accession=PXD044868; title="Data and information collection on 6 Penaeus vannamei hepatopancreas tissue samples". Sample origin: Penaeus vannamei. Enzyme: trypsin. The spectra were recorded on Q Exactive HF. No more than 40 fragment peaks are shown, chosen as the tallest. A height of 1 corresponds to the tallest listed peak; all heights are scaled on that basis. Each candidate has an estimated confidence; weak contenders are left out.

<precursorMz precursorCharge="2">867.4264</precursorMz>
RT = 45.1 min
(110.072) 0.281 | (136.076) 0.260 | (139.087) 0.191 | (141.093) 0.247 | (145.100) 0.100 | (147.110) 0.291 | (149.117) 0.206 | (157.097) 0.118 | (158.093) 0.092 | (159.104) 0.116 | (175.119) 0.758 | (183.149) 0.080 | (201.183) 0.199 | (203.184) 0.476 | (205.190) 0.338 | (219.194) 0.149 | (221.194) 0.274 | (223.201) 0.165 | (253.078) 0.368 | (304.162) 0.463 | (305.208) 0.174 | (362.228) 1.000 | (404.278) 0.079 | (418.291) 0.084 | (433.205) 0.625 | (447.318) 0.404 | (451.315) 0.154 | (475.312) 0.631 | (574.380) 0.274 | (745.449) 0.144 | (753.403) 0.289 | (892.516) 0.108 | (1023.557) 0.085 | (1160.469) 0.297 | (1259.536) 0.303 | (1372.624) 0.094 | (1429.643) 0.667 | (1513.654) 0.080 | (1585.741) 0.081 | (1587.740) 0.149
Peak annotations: Y immonium at 136.08, internal VG at 157.10, y1-NH3+ at 158.09, y1+ at 175.12, y2+ at 304.16, b1+ at 362.23, y3+ at 433.21, a2+ at 447.32, b2+ at 475.31, b3+ at 574.38, b5+ at 745.45, b6+ at 892.52, b7+ at 1023.56, y9+ at 1160.47, y10+ at 1259.54, y11+ at 1372.62
Peptide matches:
1) [iTRAQ8plex]-GIVGNFMYDEER 0.99
Calculated monoisotopic mass: 1732.8397 Da
Mass error: -0.9 ppm
Explained intensity: 52%
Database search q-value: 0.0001
Protein match: glycerophosphocholine cholinephosphodiesterase (C7M84_000039, A0A423TXM4)
Measured neutral mass: 1732.838 Da